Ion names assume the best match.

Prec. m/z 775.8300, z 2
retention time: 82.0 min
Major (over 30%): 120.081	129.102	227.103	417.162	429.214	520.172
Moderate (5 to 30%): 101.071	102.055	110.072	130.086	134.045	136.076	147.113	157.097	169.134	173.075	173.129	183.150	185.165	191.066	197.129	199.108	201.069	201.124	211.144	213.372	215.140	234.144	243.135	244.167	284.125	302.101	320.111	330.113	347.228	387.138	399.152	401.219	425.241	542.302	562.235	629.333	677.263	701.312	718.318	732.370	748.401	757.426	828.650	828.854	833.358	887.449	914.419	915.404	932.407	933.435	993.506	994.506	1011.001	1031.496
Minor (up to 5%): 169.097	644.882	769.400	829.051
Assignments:
102.055 immonium E
129.102 a2
134.045 y1
157.097 b2
191.066 y2
284.125 int. PEG
302.101 y3-H2O
320.111 y3
330.113 int. CPE
399.152 y4-H2O
417.162 y4
520.172 y5
718.318 b8
932.407 b10
Call: GVSGSCNIDVVCPEGD
Certainty: secure
Modifications: none
Bonds covered: 8 of 15
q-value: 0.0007
Protein: Protease 1 (P15636)
Order not fixed by the main ion series: G1-V2, S3-I8, D9-V10

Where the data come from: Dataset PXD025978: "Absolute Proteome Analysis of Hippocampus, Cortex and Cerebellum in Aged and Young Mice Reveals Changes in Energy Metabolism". Sample species: Mus musculus. Recorded for this sample: strain: C57BL/10J; extract: SDS lysate, MED FASP LysC and trypsin digest. Protease used: trypsin. The fragmentation method was HCD, and the measurements were made on Q Exactive HF.